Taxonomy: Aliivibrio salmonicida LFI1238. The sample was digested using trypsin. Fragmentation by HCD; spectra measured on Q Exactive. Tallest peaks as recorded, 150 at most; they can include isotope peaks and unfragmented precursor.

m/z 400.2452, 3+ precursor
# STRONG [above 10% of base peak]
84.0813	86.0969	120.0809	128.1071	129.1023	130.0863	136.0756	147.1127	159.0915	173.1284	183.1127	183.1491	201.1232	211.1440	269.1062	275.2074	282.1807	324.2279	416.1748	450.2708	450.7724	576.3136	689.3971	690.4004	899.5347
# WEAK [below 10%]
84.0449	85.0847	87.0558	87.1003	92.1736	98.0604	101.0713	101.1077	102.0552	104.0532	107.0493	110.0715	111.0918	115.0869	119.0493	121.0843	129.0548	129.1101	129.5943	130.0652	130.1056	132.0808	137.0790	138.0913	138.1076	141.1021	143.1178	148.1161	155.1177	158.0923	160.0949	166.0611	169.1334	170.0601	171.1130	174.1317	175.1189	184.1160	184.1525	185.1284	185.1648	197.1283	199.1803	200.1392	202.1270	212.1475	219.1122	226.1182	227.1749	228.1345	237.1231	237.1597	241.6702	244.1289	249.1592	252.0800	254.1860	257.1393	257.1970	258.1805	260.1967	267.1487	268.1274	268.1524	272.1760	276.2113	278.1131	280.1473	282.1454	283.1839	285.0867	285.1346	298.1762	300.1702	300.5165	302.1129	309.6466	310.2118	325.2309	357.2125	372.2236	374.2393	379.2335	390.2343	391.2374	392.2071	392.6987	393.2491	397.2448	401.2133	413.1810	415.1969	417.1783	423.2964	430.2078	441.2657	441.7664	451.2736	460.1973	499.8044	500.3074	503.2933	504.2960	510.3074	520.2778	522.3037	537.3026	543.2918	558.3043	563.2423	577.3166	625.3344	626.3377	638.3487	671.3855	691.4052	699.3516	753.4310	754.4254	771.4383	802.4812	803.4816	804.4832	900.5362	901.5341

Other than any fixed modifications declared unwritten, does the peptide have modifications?
No reportable modification.

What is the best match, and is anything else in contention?
VTVPILWDKK (confidence 99%)

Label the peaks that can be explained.
84.0813: immonium K-NH3; 85.0847: immonium K-NH3 M+1; 86.0969: immonium L/I; 87.1003: immonium L/I M+1; 101.1077: immonium K; 129.1023: y1-H2O; 129.5943: y2-NH3^2; 130.0863: y1-NH3; 138.1076: y2^2; 147.1127: y1; 148.1161: y1 M+1; 159.0915: immonium W; 160.0949: immonium W M+1; 169.1334: VP-CO internal; 173.1284: a2; 174.1317: a2 M+1; 183.1127: b2-H2O; 183.1491: PI-CO internal; 184.1160: b2-H2O M+1; 184.1525: PI-CO internal M+1; 197.1283: VP internal; 199.1803: IL-CO internal; 201.1232: b2; 202.1270: b2 M+1; 211.1440: PI internal; 212.1475: PI internal M+1; 227.1749: IL internal; 244.1289: DK internal; 257.1970: y2-H2O; 258.1805: y2-NH3; 272.1760: LW-CO internal; 275.2074: y2; 276.2113: y2 M+1; 280.1473: y4-NH3^2; 282.1807: b3-H2O; 283.1839: b3-H2O M+1; 298.1762: TVP internal; 300.1702: LW internal; 300.5165: y7^3; 302.1129: WD internal; 310.2118: VPI internal; 324.2279: PIL internal; 325.2309: PIL internal M+1; 372.2236: y3-H2O; 379.2335: b4-H2O; 390.2343: y3; 391.2374: y3 M+1; 397.2448: b4; 415.1969: LWD internal; 423.2964: VPIL internal; 430.2078: WDK internal; 441.2657: y7-H2O^2; 441.7664: y7-H2O^2 M+1; 450.2708: y7^2; 450.7724: y7^2 M+1; 451.2736: y7^2 M+2; 499.8044: y8^2; 500.3074: y8^2 M+1; 510.3074: PILW internal; 543.2918: LWDK internal; 558.3043: y4-H2O; 576.3136: y4; 577.3166: y4 M+1; 625.3344: PILWD internal; 626.3377: PILWD internal M+1; 671.3855: y5-H2O; 689.3971: y5; 690.4004: y5 M+1; 691.4052: y5 M+2; 753.4310: PILWDK internal; 802.4812: y6; 803.4816: y6 M+1; 804.4832: y6 M+2; 899.5347: y7; 900.5362: y7 M+1; 901.5341: y7 M+2
Apparently also in the isolation window: MHFFTYNLK (3+), giving 260.1967: y2; 269.1062: b2; 374.2393: y3; 416.1748: b3; 537.3026: y4; 563.2423: b4; 638.3487: y5